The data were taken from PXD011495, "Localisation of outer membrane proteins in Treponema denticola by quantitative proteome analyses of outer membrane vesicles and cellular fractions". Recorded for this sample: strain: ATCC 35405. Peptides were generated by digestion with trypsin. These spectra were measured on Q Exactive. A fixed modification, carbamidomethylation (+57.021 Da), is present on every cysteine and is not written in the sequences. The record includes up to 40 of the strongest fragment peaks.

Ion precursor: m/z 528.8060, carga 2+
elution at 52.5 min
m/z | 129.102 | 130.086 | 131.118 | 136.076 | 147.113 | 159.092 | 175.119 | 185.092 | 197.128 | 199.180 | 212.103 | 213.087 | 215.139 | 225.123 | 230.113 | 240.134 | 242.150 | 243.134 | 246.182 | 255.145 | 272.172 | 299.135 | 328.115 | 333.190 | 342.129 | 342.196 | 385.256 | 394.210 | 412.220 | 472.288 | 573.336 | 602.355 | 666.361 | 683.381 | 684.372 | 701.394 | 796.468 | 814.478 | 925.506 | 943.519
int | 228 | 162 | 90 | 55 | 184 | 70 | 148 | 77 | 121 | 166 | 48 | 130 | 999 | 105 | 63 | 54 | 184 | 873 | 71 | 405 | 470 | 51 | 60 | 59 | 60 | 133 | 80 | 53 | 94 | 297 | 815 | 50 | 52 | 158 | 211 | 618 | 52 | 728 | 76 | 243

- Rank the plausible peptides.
  IEIQTSIPR (firm)

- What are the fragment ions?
  y1 at 175.119; internal QT-H2O at 212.103; a2 at 215.139; b2-H2O at 225.123; internal QT at 230.113; internal IQ at 242.150; b2 at 243.134; y2-NH3 at 255.145; y2 at 272.172; y6-H2O++ at 342.196; y3 at 385.256; y4 at 472.288; y5 at 573.336; y6-H2O at 683.381; y6-NH3 at 684.372; y6 at 701.394; y7-H2O at 796.468; y7 at 814.478; y8-H2O at 925.506; y8 at 943.519

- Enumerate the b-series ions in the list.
  b2.

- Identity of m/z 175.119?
  It is y1 at m/z 175.119: the last residue (R), charge 1+.